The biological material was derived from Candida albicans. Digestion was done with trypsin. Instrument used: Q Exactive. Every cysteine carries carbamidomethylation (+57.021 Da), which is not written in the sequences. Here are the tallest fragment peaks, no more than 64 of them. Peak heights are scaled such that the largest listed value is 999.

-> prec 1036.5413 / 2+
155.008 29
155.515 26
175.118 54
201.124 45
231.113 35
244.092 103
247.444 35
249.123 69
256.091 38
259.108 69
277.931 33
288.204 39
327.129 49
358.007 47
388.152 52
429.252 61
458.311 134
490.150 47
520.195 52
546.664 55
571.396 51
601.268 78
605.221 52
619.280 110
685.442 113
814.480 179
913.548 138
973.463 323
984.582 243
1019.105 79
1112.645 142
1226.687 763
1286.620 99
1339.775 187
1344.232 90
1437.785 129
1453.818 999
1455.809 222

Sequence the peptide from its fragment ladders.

Given a precursor m/z of 1036.5413 and a charge of 2+, the neutral mass equals 2071.068 Da.

y ions in order from the C-terminus, measured from water plus a proton (19.018):
y1 175.118: +156.100 = R
y2 288.204: +113.086 = L/I
y4 458.311: +170.107 = perhaps A + V, or G + L/I (order unknown)
y5 571.396: +113.085 = L/I
y6 685.442: +114.046 = N
y7 814.480: +129.038 = E
y8 913.548: +99.068 = V
y9 984.582: +71.034 = A
y10 1112.645: +128.063 = Q
y11 1226.687: +114.042 = N
y12 1339.775: +113.088 = L/I
y13 1453.818: +114.043 = N
Beyond the last y ion, up to the whole peptide (MH+): 618.26 = an open gap

Partial sequence: <618.26>NLNQAVENL<170.107>LR. L = Leu or Ile.

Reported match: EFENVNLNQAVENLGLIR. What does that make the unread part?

EFENV accounts for the 618.26 gap (calc. 618.265).
GL accounts for the 170.107 gap (calc. 170.106).
Whole peptide: calculated 2071.070 Da, measured 2071.068.

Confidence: confident
Marked peaks:
y1 175.12
internal-EN 244.09
a2 249.12
b2-H2O 259.11
y2 288.20
b3-H2O 388.15
y4 458.31
y5 571.40
b5-H2O 601.27
b5 619.28
y6 685.44
y7 814.48
y8 913.55
y9 984.58
y10 1112.65
y11 1226.69
y12 1339.78
y13 1453.82